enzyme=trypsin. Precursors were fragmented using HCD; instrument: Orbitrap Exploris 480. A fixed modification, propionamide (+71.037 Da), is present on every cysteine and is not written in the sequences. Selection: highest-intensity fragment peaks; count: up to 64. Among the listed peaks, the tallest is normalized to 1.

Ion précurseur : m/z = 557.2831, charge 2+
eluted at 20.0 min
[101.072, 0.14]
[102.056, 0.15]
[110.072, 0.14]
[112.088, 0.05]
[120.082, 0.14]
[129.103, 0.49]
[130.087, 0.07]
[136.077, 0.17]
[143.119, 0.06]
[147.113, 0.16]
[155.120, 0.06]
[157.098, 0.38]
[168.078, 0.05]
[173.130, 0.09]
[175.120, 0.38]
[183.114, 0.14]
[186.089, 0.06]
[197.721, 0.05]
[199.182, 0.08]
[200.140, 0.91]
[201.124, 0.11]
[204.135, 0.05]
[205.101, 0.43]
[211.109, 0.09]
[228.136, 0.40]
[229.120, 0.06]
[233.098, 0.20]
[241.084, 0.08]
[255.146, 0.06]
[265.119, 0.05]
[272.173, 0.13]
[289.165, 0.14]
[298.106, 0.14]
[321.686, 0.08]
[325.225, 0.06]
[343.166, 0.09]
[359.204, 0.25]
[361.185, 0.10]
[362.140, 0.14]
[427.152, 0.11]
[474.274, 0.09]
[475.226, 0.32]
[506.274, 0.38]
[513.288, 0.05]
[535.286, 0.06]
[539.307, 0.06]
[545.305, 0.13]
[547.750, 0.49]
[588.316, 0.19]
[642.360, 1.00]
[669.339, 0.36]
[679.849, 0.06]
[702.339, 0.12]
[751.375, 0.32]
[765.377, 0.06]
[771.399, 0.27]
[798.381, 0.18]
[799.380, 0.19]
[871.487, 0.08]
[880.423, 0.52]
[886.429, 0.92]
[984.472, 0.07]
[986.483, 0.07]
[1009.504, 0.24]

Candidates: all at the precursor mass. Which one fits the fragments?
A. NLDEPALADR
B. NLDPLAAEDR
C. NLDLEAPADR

A, NLDEPALADR.

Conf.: 99%
Interpreted peaks: 102.056 immonium E; 112.088 immonium R-17; 175.120 y1; 200.140 a2; 211.109 b2-17; 228.136 b2; 321.686 y6^2+; 343.166 b3; 361.185 y3; 474.274 y4; 545.305 y5; 642.360 y6; 771.399 y7; 886.429 y8
Probable second peptide in the scan: TMEYLGENR, 2+, precursor 556.76. Ions: 233.098 b2; 289.165 y2; 362.140 b3; 475.226 y4; 588.316 y5; 751.375 y6; 880.423 y7